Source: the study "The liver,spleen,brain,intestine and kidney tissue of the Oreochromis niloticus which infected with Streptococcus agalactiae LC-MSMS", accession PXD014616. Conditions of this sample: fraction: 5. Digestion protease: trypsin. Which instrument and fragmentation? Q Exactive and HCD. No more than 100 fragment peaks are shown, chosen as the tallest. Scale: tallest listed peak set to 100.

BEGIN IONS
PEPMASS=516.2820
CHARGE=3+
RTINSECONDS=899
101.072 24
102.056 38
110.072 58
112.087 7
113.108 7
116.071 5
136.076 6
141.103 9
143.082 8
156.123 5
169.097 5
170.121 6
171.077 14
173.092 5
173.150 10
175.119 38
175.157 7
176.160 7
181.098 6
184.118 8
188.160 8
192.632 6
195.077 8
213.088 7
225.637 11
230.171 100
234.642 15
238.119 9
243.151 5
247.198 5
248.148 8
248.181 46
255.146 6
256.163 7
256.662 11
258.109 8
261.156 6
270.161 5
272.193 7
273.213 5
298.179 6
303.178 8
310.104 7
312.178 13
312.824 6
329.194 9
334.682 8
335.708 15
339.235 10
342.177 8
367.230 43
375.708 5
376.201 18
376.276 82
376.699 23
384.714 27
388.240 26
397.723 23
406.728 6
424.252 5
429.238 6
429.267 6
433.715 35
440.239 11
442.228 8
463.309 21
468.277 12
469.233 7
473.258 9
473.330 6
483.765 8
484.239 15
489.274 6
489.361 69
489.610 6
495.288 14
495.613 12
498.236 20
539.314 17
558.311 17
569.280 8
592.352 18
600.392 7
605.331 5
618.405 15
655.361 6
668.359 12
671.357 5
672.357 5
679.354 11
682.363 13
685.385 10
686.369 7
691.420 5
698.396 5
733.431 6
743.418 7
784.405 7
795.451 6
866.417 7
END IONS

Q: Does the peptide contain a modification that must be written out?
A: Yes, the following: a TMT 6/10/11-plex tag on the N-terminus.

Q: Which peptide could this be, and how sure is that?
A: (+229.16)-HQQELLEHQR
Match confidence: 0.99

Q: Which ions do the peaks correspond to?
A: 175.119 = y(1) | 303.178 = y(2) | 440.239 = y(3) | 569.280 = y(4) | 682.363 = y(5) | 795.451 = y(6) | 367.230 = b(1) | 184.118 = b(1)^2 | 495.288 = b(2) | 248.148 = b(2)^2 | 312.178 = b(3)^2 | 376.699 = b(4)^2 | 605.331 = b(3)-H2O | 339.235 = a(1) | 101.072 = Q immonium | 102.056 = E immonium | 110.072 = H immonium | 112.087 = R-NH3 immonium | 230.171 = tag ion

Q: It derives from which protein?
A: Histone deacetylase (HDAC4, A0A669D758), residues 146 to 155.